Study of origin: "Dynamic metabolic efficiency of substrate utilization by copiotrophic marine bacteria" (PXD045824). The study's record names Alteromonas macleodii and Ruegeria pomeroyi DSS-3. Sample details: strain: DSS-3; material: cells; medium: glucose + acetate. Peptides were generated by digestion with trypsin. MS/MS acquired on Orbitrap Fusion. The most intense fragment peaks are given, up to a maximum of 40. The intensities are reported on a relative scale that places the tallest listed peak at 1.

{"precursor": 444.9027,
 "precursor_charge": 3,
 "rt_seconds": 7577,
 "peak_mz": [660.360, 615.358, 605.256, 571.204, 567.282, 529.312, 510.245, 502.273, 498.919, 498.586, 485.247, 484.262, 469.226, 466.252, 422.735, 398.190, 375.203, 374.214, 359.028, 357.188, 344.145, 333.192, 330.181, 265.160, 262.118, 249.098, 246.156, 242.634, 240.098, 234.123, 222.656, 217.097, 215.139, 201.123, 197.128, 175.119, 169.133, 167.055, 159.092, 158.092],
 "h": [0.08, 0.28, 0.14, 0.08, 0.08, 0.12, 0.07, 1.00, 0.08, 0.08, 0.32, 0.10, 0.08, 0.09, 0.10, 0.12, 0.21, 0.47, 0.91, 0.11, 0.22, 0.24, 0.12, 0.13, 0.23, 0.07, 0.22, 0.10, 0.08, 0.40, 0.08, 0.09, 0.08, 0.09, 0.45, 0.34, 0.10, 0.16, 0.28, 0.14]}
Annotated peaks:
| m/z | ion |
|---|---|
| 175.12 | y1 |
| 246.16 | y2 |
| 374.21 | y3 |
| 502.27 | y4 |
| 615.36 | y5 |
| 262.12 | b2 |
| 375.20 | b3 |
| 605.26 | b5 |
| 158.09 | y1-NH3 |
| 484.26 | y4-H2O |
| 485.25 | y4-NH3 |
| 357.19 | b3-H2O |
| 234.12 | a2 |
| 344.15 | int. IDD |
Interpretation: NFIDDLLQQAR - very high
Chemical formula: C58H93N17O19
Calculated monoisotopic mass: 1331.6834 Da
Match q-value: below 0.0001
Measured neutral mass: 1331.686 Da